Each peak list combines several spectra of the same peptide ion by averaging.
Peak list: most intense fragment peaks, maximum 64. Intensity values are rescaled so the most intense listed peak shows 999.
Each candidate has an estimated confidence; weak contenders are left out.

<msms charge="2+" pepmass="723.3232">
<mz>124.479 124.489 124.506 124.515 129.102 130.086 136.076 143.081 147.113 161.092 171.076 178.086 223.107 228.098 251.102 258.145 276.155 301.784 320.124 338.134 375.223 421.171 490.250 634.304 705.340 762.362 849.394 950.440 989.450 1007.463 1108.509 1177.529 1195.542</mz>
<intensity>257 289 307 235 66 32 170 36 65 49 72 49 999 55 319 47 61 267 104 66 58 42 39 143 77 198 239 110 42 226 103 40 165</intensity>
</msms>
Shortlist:
1. SYSTGTSGAGSDVEK	very strong
PTMs: none; Formula: C58H92N16O27; Theoretical neutral mass: 1444.6318 Da; Explained intensity: 68%; Backbone bonds with an ion: 12 of 14; Protein: Phosphate acetyltransferase (pta, P0A9M8); Position in protein: 590-604; Organism: Escherichia coli
Explained peaks:
147.113  y1
276.155  y2
375.223  y3
490.250  y4
634.304  y6
705.340  y7
762.362  y8
849.394  y9
950.440  y10
1007.463  y11
1108.509  y12
1195.542  y13
251.102  b2
338.134  b3
129.102  y1-H2O
130.086  y1-NH3
258.145  y2-H2O
989.450  y11-H2O
1177.529  y13-H2O
320.124  b3-H2O
421.171  b4-H2O
223.107  a2
136.076  imm(Y)

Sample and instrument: The sample was prepared from Escherichia coli. Peptide fragmentation: HCD.